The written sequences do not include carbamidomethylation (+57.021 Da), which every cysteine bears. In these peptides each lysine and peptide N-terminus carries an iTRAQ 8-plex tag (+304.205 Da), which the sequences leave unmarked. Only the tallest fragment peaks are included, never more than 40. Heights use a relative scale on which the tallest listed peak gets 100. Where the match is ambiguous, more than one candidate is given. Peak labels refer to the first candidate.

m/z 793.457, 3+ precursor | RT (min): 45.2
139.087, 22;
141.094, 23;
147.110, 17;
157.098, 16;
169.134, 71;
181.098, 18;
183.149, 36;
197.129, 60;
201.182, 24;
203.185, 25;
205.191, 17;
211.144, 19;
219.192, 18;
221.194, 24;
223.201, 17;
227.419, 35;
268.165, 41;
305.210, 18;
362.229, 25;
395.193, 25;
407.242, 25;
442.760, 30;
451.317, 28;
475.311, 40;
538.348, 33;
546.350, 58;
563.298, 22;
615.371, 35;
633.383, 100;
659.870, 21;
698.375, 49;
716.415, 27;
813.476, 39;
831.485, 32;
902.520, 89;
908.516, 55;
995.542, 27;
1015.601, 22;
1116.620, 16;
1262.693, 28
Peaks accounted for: 169.134 is int. PV-CO | 183.149 is int. PI-CO | 197.129 is int. PV | 211.144 is int. PI | 268.165 is int. PVA | 305.210 is cleaved tag | 362.229 is b1+ | 451.317 is y1+ | 475.311 is b2+ | 538.348 is y2+ | 546.350 is b3+ | 615.371 is b4-H2O+ | 633.383 is b4+ | 698.375 is y3+ | 813.476 is b6-H2O+ | 831.485 is b6+ | 902.520 is b7+ | 908.516 is y5+ | 995.542 is y6+ | 1015.601 is b8+ | 1262.693 is y9+
Best match: GLASPTAITPVASPICSK (99%)
PTMs: only the fixed ones
Molecular formula: C91[13C]14H180N26[15N]2O31S
Explained intensity: 68%
Cleavages seen: 13 of 17
Neutral mass: 2377.349 Da
Stretches of unproven order: P5-T6, P10-A12, P14-I15

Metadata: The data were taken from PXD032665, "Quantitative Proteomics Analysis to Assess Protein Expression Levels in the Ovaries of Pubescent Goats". The sample under study is from Capra hircus. Experimental condition: strain: Anhui white goat; material: ovary; itraq mix: prepubertal and pubertal ovaries. Digestion: trypsin. Analysis was carried out on Q Exactive HF.